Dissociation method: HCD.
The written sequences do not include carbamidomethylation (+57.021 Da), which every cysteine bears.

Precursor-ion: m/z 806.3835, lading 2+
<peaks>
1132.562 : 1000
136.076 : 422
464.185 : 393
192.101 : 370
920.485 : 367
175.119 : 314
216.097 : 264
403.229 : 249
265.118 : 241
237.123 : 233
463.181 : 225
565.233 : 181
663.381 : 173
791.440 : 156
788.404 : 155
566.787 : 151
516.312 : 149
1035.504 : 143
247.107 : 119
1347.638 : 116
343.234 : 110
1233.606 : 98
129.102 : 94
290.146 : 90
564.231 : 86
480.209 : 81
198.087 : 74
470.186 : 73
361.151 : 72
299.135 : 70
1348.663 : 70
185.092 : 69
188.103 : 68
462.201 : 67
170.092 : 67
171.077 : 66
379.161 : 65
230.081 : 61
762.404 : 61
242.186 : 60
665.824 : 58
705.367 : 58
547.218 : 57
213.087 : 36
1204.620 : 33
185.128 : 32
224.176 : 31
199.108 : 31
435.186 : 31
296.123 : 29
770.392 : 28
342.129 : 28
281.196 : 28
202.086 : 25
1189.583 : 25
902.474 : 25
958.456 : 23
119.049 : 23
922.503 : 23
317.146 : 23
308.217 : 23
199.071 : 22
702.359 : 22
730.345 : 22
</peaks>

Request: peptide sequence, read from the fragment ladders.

With m/z 806.3835 and charge 2+, the precursor has a neutral mass of 1610.752 Da.

The y series goes from the C-terminus, and its starting value is water plus a proton (19.018):
y1 175.119: +156.101 = R
y2 290.146: +115.027 = D
y3 403.229: +113.083 = L/I
y4 516.312: +113.083 = L/I
y5 663.381: +147.069 = F
y6 791.440: +128.059 = Q
y7 920.485: +129.045 = E
y8 1035.504: +115.019 = D
y9 1132.562: +97.058 = P
y10 1233.606: +101.044 = T
Beyond the last y ion, up to the whole peptide (MH+): 378.15 = an unassigned stretch

For the b series, read from the N-terminus and start from a proton (1.007):
b2 265.118: +264.111 = a gap (could be T + Y, in either order)
b3 379.161: +114.043 = N
b4 480.209: +101.048 = T

So far the sequence reads (264.111 Da)NTPDEQFLLDR, with masses in place of the unread parts. Each L may be isoleucine.

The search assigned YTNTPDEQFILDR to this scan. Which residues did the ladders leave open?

The gap of 264.111 is YT, calculated 264.111.
The peptide's calculated mass is 1610.758 Da.

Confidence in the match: 99%
Fragment matches: 1132.562 is y9+; 136.076 is imm(Y); 920.485 is y7+; 175.119 is y1+; 216.097 is internal-TN; 403.229 is y3+; 265.118 is b2+; 237.123 is a2+; 463.181 is b4-NH3+; 663.381 is y5+; 791.440 is y6+; 566.787 is y9++; 516.312 is y4+; 1035.504 is y8+; 247.107 is b2-H2O+; 1233.606 is y10+; 290.146 is y2+; 480.209 is b4+; 198.087 is internal-TN-H2O; 470.186 is internal-PDEQ; 361.151 is b3-H2O+; 299.135 is internal-TNT-H2O; 185.092 is internal-PD-CO; 188.103 is internal-TN-CO; 462.201 is b4-H2O+; 379.161 is b3+; 213.087 is internal-PD; 199.108 is internal-TP; 342.129 is internal-PDE; 902.474 is y7-H2O+; 317.146 is internal-TNT; 730.345 is internal-PDEQFI